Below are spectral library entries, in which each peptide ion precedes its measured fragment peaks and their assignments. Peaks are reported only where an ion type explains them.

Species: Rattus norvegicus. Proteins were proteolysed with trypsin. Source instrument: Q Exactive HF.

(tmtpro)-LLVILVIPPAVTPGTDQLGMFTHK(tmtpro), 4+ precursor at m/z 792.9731
110.071(23) (imm. H)
120.081(113) (imm. F)
141.102(21) (internal-PA-CO)
169.097(57) (internal-PA)
195.113(21) (internal-PP)
201.123(14) (internal-VT)
266.150(66) (internal-PPA)
268.166(43) (internal-PAV)
305.214(45) (tag ion)
365.218(86) (internal-PPAV)
369.213(24) (internal-PAVT)
371.156(19) (internal-PGTD)
418.298(54) (b1)
451.320(161) (y1)
466.266(96) (internal-PPAVT)
499.214(14) (internal-PGTDQ)
531.382(105) (b2)
588.378(144) (y2)
612.299(13) (internal-PGTDQL)
630.451(464) (b3)
689.426(109) (y3)
743.535(874) (b4)
769.900(19) (y11++)
828.624(15) (a5)
836.494(87) (y4)
856.619(677) (b5)
927.694(15) (a6)
955.687(346) (b6)
967.536(26) (y5)
1024.557(134) (y6)
1068.771(71) (b7)
1137.641(40) (y7)
1248.676(48) (y8-NH3)
1265.698(16) (y8)
1380.729(20) (y9)
1538.795(25) (y11)
1617.838(42) (y12-H2O)
1635.848(562) (y12)
1718.883(33) (y13-H2O)
1736.894(189) (y13)
1835.963(37) (y14)
1907.000(41) (y15)
1986.041(22) (y16-H2O)
2004.054(141) (y16)
2083.094(88) (y17-H2O)
2101.106(1000) (y17)
Match confidence: firm, 99%